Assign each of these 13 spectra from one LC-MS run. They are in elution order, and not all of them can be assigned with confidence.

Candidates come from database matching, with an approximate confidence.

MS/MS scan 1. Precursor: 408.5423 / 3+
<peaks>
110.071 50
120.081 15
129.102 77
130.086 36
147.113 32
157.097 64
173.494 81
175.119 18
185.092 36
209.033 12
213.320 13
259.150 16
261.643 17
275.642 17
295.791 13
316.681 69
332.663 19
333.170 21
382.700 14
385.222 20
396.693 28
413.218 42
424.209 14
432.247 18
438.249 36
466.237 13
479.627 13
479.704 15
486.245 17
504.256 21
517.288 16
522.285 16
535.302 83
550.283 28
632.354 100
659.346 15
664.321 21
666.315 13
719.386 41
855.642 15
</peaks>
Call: (fo)-RVEHNQVGEK (moderate)
Assigned peaks: immonium H at 110.071; y1-H2O at 129.102; y1-NH3 at 130.086; y1 at 147.113; b4 2+ at 275.642; b5 2+ at 332.663; a3 at 385.222; b6 2+ at 396.693; b3 at 413.218; y4 at 432.247; b5 at 664.321

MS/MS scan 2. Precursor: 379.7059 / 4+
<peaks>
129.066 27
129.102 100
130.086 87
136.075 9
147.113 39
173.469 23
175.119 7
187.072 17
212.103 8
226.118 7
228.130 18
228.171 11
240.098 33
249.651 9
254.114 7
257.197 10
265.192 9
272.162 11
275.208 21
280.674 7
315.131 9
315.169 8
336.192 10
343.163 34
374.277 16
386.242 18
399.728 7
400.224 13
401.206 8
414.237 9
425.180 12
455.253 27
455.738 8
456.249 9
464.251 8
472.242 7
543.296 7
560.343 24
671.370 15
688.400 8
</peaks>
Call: VK(cm)DAVEQQGEVKK (weak)
Assigned peaks: y1-H2O at 129.102; y1-NH3 at 130.086; y1 at 147.113; y2-H2O at 257.197; y5-NH3 2+ at 272.162; y2 at 275.208; y5 2+ at 280.674; int(QGE) at 315.131; y6-NH3 2+ at 336.192; y3 at 374.277; y7-H2O 2+ at 399.728; y7-NH3 2+ at 400.224; b3 at 401.206; int(GEVK) at 414.237; y8-H2O 2+ at 464.251; b4 at 472.242; y5 at 560.343; y6-NH3 at 671.370; y6 at 688.400

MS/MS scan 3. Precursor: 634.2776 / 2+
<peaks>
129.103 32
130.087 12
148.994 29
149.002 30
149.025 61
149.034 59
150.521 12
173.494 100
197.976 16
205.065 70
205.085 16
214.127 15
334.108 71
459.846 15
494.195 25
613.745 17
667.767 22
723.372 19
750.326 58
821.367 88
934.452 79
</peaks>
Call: M(ox)GELASES(fo)QGSK (very weak); M(ox)GELASESQGS(fo)K (very weak); M(ox)GELAS(fo)ESQGSK (very weak)
Assigned peaks (top candidate): y1-H2O at 129.103; y1-NH3 at 130.087; b2 at 205.065; b3 at 334.108; y7 at 750.326; y8 at 821.367; y9 at 934.452

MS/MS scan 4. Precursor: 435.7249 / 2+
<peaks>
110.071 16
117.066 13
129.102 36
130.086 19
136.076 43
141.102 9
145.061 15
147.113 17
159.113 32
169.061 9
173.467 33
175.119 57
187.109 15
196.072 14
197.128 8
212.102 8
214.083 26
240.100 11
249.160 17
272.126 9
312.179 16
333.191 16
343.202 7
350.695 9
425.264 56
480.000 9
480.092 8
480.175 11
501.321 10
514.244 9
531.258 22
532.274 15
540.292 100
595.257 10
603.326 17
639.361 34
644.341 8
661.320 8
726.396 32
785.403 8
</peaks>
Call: GSSVDLHR (very strong)
Modifications: none
Calculated monoisotopic mass: 869.4355 Da
Mass error: -0.3 ppm
Intensity explained: 51%
Bonds covered: 6 of 7
From protein: Catenin delta-1 (CTNND1, O60716)
Order not shown by the fragments: G1-S2
Assigned peaks: immonium H at 110.071; a2 at 117.066; b2 at 145.061; int(SV-CO) at 159.113; y1 at 175.119; int(SV) at 187.109; b3-H2O at 214.083; y2 at 312.179; y3 at 425.264; y4 at 540.292; y5 at 639.361; y6 at 726.396

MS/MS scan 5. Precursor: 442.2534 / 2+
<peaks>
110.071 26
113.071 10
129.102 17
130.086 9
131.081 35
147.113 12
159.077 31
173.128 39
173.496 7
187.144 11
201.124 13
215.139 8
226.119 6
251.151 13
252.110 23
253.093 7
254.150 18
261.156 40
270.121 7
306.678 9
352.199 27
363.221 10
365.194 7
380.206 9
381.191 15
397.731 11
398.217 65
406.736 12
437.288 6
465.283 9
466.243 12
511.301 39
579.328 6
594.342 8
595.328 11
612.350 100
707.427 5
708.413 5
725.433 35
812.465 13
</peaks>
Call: ASLTLHNK (very strong)
Modifications: none
Calculated monoisotopic mass: 882.4923 Da
Mass error: -0.1 ppm
Intensity explained: 92%
Bonds covered: 7 of 7
From protein: Ankycorbin (RAI14, Q9P0K7)
Order not shown by the fragments: none
Assigned peaks: immonium H at 110.071; y1-H2O at 129.102; y1-NH3 at 130.086; a2 at 131.081; y1 at 147.113; b2 at 159.077; int(SL-CO) at 173.128; int(LT-CO) at 187.144; int(SL) at 201.124; int(LT) at 215.139; int(LH) at 251.151; int(HN) at 252.110; b3-H2O at 254.150; y2 at 261.156; y5 2+ at 306.678; int(TLH) at 352.199; y6 2+ at 363.221; int(LHN) at 365.194; y3-H2O at 380.206; y3-NH3 at 381.191; y7-H2O 2+ at 397.731; y3 at 398.217; y7 2+ at 406.736; int(LTLH) at 465.283; int(TLHN) at 466.243; y4 at 511.301; y5-H2O at 594.342; y5 at 612.350; y6-H2O at 707.427; y6-NH3 at 708.413; y6 at 725.433; y7 at 812.465

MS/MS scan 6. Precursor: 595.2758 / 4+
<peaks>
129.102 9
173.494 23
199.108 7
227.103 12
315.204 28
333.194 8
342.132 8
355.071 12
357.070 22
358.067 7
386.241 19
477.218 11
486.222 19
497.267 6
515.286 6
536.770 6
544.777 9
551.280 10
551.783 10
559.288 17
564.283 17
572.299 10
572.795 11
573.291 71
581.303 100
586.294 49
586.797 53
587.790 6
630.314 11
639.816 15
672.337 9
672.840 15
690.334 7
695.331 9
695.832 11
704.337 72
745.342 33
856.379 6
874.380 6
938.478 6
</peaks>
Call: KM(ox)K(cm)LPEHPEGGEPEDDEAPAK (very weak); K(cm)M(ox)KLPEHPEGGEPEDDEAPAK (very weak)
Assigned peaks (top candidate): y1-H2O at 129.102; y3 at 315.204; int(PED) at 342.132; y4 at 386.241; y9-H2O 2+ at 477.218; y9 2+ at 486.222; y5 at 515.286; y6 at 630.314; b11 2+ at 639.816; b12-H2O 2+ at 695.331; b12-NH3 2+ at 695.832; b12 2+ at 704.337; y7 at 745.342; y8-H2O at 856.379; y8 at 874.380; b7 at 938.478

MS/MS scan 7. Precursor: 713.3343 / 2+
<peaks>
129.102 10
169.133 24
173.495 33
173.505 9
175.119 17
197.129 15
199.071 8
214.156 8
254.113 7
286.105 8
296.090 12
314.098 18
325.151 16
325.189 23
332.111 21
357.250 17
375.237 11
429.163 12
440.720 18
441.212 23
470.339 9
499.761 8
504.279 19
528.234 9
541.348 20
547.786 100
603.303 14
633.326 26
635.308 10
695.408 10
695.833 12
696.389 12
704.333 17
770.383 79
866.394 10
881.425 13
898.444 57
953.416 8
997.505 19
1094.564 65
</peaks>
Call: (fo)-SSEPVQHEESIR (moderate); S(fo)SEPVQHEESIR (very weak); SS(fo)EPVQHEESIR (very weak)
From protein: Tight junction protein 2 (TJP2, Q9UDY2)
Assigned peaks (top candidate): int(PV-CO) at 169.133; y1 at 175.119; int(PV) at 197.129; b3-H2O at 314.098; int(PVQ) at 325.189; b3 at 332.111; y3 at 375.237; b4 at 429.163; y7-H2O 2+ at 440.720; y7-NH3 2+ at 441.212; y4 at 504.279; b5 at 528.234; y9 2+ at 547.786; y10-H2O 2+ at 603.303; y5 at 633.326; prec-H2O 2+ at 704.333; y6 at 770.383; y7-NH3 at 881.425; y7 at 898.444; y8 at 997.505; y9 at 1094.564

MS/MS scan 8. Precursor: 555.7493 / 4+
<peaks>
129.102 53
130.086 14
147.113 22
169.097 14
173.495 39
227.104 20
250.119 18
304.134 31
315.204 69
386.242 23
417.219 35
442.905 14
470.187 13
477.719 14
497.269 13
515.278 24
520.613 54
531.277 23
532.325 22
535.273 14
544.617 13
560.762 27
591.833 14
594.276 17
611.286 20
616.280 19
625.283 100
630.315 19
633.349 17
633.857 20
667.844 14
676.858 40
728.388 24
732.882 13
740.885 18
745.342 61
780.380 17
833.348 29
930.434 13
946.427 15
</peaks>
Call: (fo)-M(ox)KLPEHPEGGEPEDDEAPAK (strong)
Modifications: formylation on the N-terminus and oxidation on M1
Calculated monoisotopic mass: 2218.9688 Da
Mass error: -0.3 ppm
Intensity explained: 55%
Bonds covered: 11 of 19
From protein: Cell growth-regulating nucleolar protein (LYAR, Q9NX58)
Order not shown by the fragments: M1-K2, P4-H6, P7-G10, P12-E13, P18-A19
Assigned peaks: y1-H2O at 129.102; y1-NH3 at 130.086; y1 at 147.113; int(AP) at 169.097; int(PE) at 227.104; b2 at 304.134; y3 at 315.204; y4 at 386.242; b3 at 417.219; int(PEGGE) at 470.187; y5-H2O at 497.269; y5 at 515.278; b10 2+ at 560.762; b11-H2O 2+ at 616.280; b11 2+ at 625.283; y6 at 630.315; y7 at 745.342; b6 at 780.380

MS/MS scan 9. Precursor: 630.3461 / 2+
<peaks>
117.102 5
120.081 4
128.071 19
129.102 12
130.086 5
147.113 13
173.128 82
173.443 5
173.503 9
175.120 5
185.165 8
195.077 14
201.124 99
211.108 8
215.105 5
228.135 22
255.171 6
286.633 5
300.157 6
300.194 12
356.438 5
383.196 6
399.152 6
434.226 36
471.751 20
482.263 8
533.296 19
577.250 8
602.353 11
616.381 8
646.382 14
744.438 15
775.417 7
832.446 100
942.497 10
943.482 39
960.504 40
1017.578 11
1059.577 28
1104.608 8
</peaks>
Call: SLVQGELVTAS(fo)K (moderate); SLVQGELVT(fo)ASK (very weak)
From protein: Alpha-adducin (ADD1, P35611)
Assigned peaks (top candidate): y1-H2O at 129.102; y1-NH3 at 130.086; y1 at 147.113; a2 at 173.128; b2 at 201.124; int(VQ) at 228.135; int(GEL) at 300.157; b3 at 300.194; y4 at 434.226; y9-H2O 2+ at 471.751; y5 at 533.296; y6 at 646.382; y7 at 775.417; y8 at 832.446; y9-H2O at 942.497; y9-NH3 at 943.482; y9 at 960.504; y10 at 1059.577

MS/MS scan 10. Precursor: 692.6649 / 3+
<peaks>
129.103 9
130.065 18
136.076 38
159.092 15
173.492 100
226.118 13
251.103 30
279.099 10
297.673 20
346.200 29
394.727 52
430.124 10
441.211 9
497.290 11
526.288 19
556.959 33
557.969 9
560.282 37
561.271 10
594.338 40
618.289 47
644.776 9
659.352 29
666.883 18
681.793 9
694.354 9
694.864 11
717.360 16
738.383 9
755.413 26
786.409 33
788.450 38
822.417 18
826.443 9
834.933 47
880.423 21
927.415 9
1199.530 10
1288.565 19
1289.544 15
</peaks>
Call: no peptide assigned

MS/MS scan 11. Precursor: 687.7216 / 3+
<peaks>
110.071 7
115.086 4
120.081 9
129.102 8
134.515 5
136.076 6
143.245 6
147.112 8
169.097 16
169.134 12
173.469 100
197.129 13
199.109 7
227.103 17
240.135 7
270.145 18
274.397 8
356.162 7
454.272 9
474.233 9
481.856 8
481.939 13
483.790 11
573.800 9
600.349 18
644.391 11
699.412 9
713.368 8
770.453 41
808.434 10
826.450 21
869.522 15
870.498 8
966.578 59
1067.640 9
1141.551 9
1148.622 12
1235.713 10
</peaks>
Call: WK(cm)TPAAIPATPVAVSQPIR (moderate)
Assigned peaks: int(PA) at 169.097; int(PV-CO) at 169.134; int(PV) at 197.129; int(TP) at 199.109; int(PAA) at 240.135; int(TPA) at 270.145; b2-NH3 at 356.162; b3 at 474.233; y9 2+ at 483.790; y5 at 600.349; y6 at 699.412; b6 at 713.368; y7 at 770.453; b7-H2O at 808.434; b7 at 826.450; y8 at 869.522; y9 at 966.578; y10 at 1067.640; y12 at 1235.713

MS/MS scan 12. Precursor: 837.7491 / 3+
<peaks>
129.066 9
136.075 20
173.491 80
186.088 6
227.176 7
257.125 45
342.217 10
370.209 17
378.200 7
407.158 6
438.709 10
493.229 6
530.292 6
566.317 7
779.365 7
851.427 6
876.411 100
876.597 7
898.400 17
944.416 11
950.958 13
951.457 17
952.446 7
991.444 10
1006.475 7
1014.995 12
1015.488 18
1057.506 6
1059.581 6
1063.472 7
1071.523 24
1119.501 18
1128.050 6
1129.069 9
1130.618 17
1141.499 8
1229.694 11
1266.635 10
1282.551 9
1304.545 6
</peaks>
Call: AGQILQAELLAVYGADPGTQDSSGK plus a sodium ion in place of a proton (+21.982 Da), site not determined (strong)
From protein: ARF GTPase-activating protein GIT2 (GIT2, Q14161)
Assigned peaks: b2 at 129.066; immonium Y at 136.075; int(GQ) at 186.088; int(IL) at 227.176; b3 at 257.125; a4 at 342.217; b4 at 370.209; y4 at 378.200; int(YGAD) at 407.158; y9 2+ at 438.709; y5 at 493.229; y8 at 779.365; y9 at 876.411; y19 2+ at 950.958; y19 2+ M+1 at 951.457; y10 at 991.444; y20-NH3 2+ at 1006.475; y20 2+ at 1014.995; y20 2+ M+1 at 1015.488; b10 at 1059.581; y21 2+ at 1071.523; y12 at 1119.501; y22 2+ at 1128.050; b11 at 1130.618; b12 at 1229.694; y13 at 1282.551

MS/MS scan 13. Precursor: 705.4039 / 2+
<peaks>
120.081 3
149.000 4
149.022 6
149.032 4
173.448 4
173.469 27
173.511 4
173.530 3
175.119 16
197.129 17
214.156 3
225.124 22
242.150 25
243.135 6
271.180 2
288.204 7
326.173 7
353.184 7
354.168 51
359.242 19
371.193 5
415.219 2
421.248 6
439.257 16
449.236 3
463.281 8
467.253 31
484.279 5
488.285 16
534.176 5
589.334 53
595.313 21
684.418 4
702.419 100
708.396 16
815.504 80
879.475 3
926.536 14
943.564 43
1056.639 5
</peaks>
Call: ELE(-h2o)LQILTEAIR (strong)
Modifications: dehydration on E3
Calculated monoisotopic mass: 1408.7926 Da
Mass error: +0.5 ppm
Intensity explained: 85%
Bonds covered: 10 of 11
From protein: Rho guanine nucleotide exchange factor 7 (ARHGEF7, Q14155)
Order not shown by the fragments: E1-L2
Assigned peaks: y1 at 175.119; int(LQ-CO) at 214.156; b2-H2O at 225.124; int(LQ) at 242.150; b2 at 243.135; y2-NH3 at 271.180; y2 at 288.204; a3 at 326.173; int(E(-h2o)LQ) at 353.184; b3 at 354.168; y3 at 359.242; int(LTEA) at 415.219; a4 at 439.257; y8-H2O 2+ at 463.281; b4 at 467.253; y4 at 488.285; y5 at 589.334; b5 at 595.313; y6 at 702.419; b6 at 708.396; y7 at 815.504; y8-NH3 at 926.536; y8 at 943.564; y9 at 1056.639

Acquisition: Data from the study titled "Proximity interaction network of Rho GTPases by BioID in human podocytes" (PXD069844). The sample was prepared from Homo sapiens. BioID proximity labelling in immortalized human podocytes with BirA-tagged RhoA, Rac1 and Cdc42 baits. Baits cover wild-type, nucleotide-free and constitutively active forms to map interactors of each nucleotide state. Doxycycline-induced BirA-Rho GTPase, 50 uM biotin 16 h, RIPA lysis, streptavidin pulldown, gel stacking band, trypsin digestion, nanoLC 3 h gradient, Orbitrap Fusion HCD, Mascot search. Sample details: material: immortalized podocytes, streptavidin pulldown; treatment: BioID bait Rac1; genotype: nucleotide-free mutant. Digestion of the proteins employed trypsin. Which instrument? Orbitrap Fusion.